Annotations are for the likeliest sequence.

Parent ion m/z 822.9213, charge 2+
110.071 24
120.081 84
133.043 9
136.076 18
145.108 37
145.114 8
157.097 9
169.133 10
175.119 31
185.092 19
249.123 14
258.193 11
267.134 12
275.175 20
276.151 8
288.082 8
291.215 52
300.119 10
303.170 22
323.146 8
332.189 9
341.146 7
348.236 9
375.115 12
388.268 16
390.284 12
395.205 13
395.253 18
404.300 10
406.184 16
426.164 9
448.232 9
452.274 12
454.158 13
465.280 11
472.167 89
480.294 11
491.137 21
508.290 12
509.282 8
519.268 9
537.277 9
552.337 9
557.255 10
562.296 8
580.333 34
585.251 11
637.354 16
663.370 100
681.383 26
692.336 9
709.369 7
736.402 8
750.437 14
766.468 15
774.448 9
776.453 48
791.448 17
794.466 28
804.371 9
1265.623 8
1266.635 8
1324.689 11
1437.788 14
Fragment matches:
  267.134 y2+ +FT
  258.193 b1+ +(itraq4)-I
  395.253 b2+ +H
  452.274 b3+ +G
  580.333 b4+ +Q
  681.383 b5+ +T
  794.466 b6+ +I
  1265.623 b11+
  249.123 y2-H2O+
  663.370 b5-H2O+
  776.453 b6-H2O+
  552.337 a4+
  766.468 a6+
  288.082 int. DGD
  300.119 int. PSD
  323.146 int. HGQ
  375.115 int. SDGD
  472.167 int. PSDGD
  585.251 int. PSDGDI
  110.071 H immonium
  120.081 F immonium
  145.108 whole tag
  1266.635 b11+ isotope
Peptide candidates:
1) (itraq4)-IHGQTIPSDGDIFT (0.99)
PTMs: an iTRAQ 4-plex tag on the N-terminus
Elemental formula: C70[13C]3H113N18[15N]O24
Calculated monoisotopic mass: 1643.8277 Da
Precursor error: +0.2 ppm
Explained intensity: 54%
Bond coverage: 8 of 13
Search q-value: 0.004
Protein: Aldehyde dehydrogenase 1A1 (Aldh1a1, P24549)
Location: 140-153
Protein's organism: Mus musculus
Measured neutral mass: 1643.828 Da

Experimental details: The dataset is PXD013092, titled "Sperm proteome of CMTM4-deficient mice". The sample was taken from Mus musculus. Recorded for this sample: material: sperm; itraq mix: Cmtm4 knockout and wild type. Enzyme: trypsin. Instrument for these spectra: Q Exactive.